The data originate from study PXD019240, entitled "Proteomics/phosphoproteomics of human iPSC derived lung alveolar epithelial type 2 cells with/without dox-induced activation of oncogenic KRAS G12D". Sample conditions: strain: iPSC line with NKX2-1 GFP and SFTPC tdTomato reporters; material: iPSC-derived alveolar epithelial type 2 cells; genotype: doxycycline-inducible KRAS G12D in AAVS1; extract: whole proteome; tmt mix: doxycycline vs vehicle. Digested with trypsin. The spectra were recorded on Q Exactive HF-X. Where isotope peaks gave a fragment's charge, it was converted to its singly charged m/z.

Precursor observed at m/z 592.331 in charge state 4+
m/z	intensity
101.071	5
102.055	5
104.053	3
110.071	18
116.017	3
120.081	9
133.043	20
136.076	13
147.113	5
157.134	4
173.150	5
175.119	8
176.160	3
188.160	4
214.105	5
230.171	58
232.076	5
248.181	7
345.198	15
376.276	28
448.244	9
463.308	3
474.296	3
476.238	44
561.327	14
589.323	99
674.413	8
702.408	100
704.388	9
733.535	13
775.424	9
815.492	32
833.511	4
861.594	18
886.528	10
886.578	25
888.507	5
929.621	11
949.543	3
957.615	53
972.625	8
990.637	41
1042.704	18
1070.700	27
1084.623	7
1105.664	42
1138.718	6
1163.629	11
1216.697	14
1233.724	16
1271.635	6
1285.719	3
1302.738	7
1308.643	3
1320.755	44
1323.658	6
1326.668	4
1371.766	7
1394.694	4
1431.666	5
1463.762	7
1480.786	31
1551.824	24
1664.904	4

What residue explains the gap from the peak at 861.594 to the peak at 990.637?
Subtraction gives 129.043, which matches the residue mass of glutamate (E) (129.043).

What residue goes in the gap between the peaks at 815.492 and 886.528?
gap=71.036; residue=alanine (A); residue mass=71.037

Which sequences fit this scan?
[+229.1629]-DMLLLAC[+57.0215]SQDEQK[+229.1629]K[+229.1629]
Conf.: secure, 99%

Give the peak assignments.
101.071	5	Q immonium
102.055	5	E immonium
104.053	3	M immonium
110.071	18	n/a
116.017	3	n/a
120.081	9	n/a
133.043	20	C(cam) immonium
136.076	13	n/a
147.113	5	n/a
157.134	4	n/a
173.150	5	n/a
175.119	8	n/a
176.160	3	n/a
188.160	4	n/a
214.105	5	n/a
230.171	58	whole tag
232.076	5	internal AC[+57.0215]
248.181	7	n/a
345.198	15	b1
376.276	28	y1
448.244	9	a2
463.308	3	n/a
474.296	3	n/a
476.238	44	b2
561.327	14	a3
589.323	99	b3
674.413	8	a4
702.408	100	b4
704.388	9	n/a
733.535	13	y2
775.424	9	n/a
815.492	32	b5
833.511	4	n/a
861.594	18	y3
886.528	10	b6
886.578	25	n/a
888.507	5	n/a
929.621	11	n/a
949.543	3	n/a
957.615	53	n/a
972.625	8	y4-H2O
990.637	41	y4
1042.704	18	n/a
1070.700	27	n/a
1084.623	7	n/a
1105.664	42	y5
1138.718	6	n/a
1163.629	11	n/a
1216.697	14	y6-NH3
1233.724	16	y6
1271.635	6	n/a
1285.719	3	n/a
1302.738	7	y7-H2O
1308.643	3	n/a
1320.755	44	y7
1323.658	6	n/a
1326.668	4	n/a
1371.766	7	n/a
1394.694	4	n/a
1431.666	5	n/a
1463.762	7	y8-NH3
1480.786	31	y8
1551.824	24	y9
1664.904	4	y10

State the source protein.
Rho-associated protein kinase 1 (ROCK1, Q13464), residues 1294 to 1307.

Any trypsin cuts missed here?
The enzyme failed to cut after K13, giving a count of 1.